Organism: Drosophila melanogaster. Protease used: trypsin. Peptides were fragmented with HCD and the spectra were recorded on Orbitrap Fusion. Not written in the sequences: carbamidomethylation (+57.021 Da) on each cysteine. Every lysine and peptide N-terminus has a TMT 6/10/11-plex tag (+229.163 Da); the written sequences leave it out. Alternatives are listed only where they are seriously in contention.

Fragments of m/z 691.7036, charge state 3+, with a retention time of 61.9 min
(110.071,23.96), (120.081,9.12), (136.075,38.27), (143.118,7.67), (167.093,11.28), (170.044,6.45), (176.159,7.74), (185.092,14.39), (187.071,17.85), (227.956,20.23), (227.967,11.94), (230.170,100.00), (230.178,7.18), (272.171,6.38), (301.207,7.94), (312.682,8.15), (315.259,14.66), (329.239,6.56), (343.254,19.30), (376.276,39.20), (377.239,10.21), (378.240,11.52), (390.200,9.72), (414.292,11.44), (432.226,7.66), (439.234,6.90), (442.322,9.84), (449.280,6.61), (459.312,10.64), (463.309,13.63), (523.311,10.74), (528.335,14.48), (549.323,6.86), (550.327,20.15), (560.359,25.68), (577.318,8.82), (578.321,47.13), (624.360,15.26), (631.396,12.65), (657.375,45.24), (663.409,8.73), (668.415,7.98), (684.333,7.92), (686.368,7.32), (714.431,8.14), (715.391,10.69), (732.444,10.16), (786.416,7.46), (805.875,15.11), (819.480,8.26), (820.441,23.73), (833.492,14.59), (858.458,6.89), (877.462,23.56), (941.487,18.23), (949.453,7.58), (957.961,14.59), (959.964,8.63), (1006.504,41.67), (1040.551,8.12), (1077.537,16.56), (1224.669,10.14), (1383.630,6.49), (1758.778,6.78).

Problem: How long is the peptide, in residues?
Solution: It contains 15 residues.

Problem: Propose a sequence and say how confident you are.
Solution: AINEYGEAVTTATM[Oxidation]K
Estimated probability: 99%

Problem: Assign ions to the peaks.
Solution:
| m/z | ion |
|---|---|
| 136.08 | immonium Y |
| 230.17 | tag ion |
| 301.21 | b1 |
| 312.68 | y3++ |
| 376.28 | y1 |
| 414.29 | b2 |
| 459.31 | y2-CH4SO |
| 523.31 | y2 |
| 528.34 | b3 |
| 560.36 | y3-CH4SO |
| 624.36 | y3 |
| 631.40 | y4-CH4SO |
| 657.38 | b4 |
| 732.44 | y5-CH4SO |
| 820.44 | b5 |
| 833.49 | y6-CH4SO |
| 877.46 | b6 |
| 1006.50 | b7 |
| 1077.54 | b8 |

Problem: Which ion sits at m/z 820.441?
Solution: What appears at m/z 820.441 is b5, namely the first 5 residues (AINEY), charge 1+.

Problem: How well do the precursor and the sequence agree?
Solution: The calculated m/z is 691.7028, so the error is +1.2 ppm.

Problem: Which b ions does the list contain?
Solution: b1, b2, b3, b4, b5, b6, b7 and b8.

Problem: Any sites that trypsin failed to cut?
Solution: Missed sites: 0.